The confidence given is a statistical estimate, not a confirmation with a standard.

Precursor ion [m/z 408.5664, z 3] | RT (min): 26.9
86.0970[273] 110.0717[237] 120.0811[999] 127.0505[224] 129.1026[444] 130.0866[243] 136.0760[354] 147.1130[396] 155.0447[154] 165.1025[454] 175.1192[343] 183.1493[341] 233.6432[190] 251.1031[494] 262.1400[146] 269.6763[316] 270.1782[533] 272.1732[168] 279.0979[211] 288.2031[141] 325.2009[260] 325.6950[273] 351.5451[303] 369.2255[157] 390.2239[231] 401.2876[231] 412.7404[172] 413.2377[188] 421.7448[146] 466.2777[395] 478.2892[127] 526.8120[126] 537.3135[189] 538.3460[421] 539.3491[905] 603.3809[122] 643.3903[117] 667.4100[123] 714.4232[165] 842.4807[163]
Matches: {"GNPIQASGKVPR": 0.99}
Elemental formula: C52H90N18O16 | Calculated mass: 1222.6782 Da | Mass error: -0.7 ppm | Intensity explained: 21% | Backbone bonds with an ion: 7 of 11 | Source protein: 3'-5' exoribonuclease HELZ2 (Helz2, E9QAM5) | Neutral mass: 1222.677 Da
Peaks accounted for: 86.0970 imm L/I; 155.0447 b2-NH3; 175.1192 y1; 272.1732 y2; 351.5451 y10+++; 412.7404 y8-H2O++; 413.2377 y8-NH3++; 421.7448 y8++; 478.2892 y9++; 526.8120 y10++; 643.3903 y6; 714.4232 y7; 842.4807 y8

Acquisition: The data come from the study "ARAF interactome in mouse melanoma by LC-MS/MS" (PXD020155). Derived from Mus musculus. Sample conditions: strain: NRAS-mutated mouse melanoma cells; material: cultured melanoma cells; medium: HAM F-12 with 10% fetal bovine serum; extract: anti-ARAF immunoprecipitation, on-bead tryptic digest. The digestion used trypsin. Spectra from Q Exactive HF-X, fragmentation method HCD.